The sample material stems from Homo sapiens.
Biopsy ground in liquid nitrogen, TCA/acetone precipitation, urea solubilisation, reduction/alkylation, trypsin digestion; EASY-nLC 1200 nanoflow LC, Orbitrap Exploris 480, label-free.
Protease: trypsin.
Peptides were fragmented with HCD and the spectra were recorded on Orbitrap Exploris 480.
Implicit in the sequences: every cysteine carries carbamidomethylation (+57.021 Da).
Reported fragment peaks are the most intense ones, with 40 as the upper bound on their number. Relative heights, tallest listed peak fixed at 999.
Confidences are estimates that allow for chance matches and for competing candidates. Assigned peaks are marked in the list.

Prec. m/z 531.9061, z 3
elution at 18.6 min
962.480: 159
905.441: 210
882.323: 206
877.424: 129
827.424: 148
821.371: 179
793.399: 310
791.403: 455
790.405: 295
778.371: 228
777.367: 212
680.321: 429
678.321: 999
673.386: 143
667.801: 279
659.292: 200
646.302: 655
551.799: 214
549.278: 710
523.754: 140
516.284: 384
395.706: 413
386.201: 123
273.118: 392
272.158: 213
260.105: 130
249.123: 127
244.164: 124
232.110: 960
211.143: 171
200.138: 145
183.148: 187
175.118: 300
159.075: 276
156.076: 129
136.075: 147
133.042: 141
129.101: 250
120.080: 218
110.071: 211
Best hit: unassigned